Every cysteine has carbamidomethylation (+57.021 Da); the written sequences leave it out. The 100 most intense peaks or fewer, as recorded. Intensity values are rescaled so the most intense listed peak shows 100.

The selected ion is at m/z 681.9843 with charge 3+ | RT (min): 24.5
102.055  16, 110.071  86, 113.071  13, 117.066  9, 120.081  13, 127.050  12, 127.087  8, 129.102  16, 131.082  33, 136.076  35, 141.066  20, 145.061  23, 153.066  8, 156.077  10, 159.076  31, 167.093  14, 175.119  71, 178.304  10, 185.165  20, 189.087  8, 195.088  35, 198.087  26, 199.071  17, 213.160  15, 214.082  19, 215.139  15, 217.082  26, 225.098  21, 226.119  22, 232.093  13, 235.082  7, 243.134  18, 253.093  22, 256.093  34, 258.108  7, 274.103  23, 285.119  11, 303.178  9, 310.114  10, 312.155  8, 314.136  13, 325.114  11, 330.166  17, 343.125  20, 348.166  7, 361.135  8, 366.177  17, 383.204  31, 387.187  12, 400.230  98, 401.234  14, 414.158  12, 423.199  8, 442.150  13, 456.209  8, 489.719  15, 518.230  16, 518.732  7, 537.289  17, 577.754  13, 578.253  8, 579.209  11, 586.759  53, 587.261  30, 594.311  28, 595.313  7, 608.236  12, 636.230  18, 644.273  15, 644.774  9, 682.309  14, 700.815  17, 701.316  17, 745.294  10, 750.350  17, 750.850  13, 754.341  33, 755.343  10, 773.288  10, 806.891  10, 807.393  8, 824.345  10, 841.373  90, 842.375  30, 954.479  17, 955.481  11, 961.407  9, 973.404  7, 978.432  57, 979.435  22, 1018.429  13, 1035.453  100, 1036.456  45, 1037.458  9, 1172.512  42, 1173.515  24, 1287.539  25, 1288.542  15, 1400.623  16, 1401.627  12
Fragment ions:
175.119: y1
303.178: y2
400.230: y3
537.289: y4
594.311: y5
754.341: y6
841.373: y7
978.432: y8
489.719: y8(2+)
1035.453: y9
518.230: y9(2+)
1172.512: y10
586.759: y10(2+)
1287.539: y11
644.273: y11(2+)
1400.623: y12
700.815: y12(2+)
750.350: y13(2+)
806.891: y14(2+)
159.076: b2
383.204: y3-NH3
824.345: y7-NH3
961.407: y8-NH3
1018.429: y9-NH3
577.754: y10-H2O(2+)
141.066: b2-H2O
198.087: b3-H2O
285.119: b4-H2O
414.158: b5-H2O
131.082: a2
117.066: int. SG-CO
127.050: int. SG-H2O
145.061: int. SG
167.093: int. HG-CO
185.165: int. LV-CO
189.087: int. SE-CO
195.088: int. HG
199.071: int. SE-H2O
213.160: int. LV
214.082: int. SGS-H2O
215.139: int. EL-CO
217.082: int. SE
225.098: int. HS
226.119: int. PQ
232.093: int. SGS
243.134: int. EL
253.093: int. DH
256.093: int. GSE-H2O
274.103: int. GSE
310.114: int. DHG
312.155: int. SEL-H2O
330.166: int. SEL
361.135: int. SGSE
366.177: int. LDH
387.187: int. GSEL
423.199: int. LDHG
442.150: int. GHSC
102.055: imm(E)
110.071: imm(H)
401.234: y3 iso1
518.732: y9(2+) iso1
578.253: y10-H2O(2+) iso1
587.261: y10(2+) iso1
595.313: y5 iso1
644.774: y11(2+) iso1
701.316: y12(2+) iso1
750.850: y13(2+) iso1
755.343: y6 iso1
807.393: y14(2+) iso1
842.375: y7 iso1
979.435: y8 iso1
1036.456: y9 iso1
1037.458: y9 iso2
1173.515: y10 iso1
1288.542: y11 iso1
1401.627: y12 iso1
Potential peptides:
* ASGSELVLDHGHSCGHPQR	0.99
Mods: only the fixed ones; Precursor error: -1.5 ppm; Matched intensity: 86%; Bond coverage: 15 of 18

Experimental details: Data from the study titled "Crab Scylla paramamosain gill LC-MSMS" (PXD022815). The sample was taken from Scylla paramamosain. Peptides were produced with trypsin as the protease. The mass spectrometer used was Orbitrap Fusion Lumos, with HCD as the fragmentation method.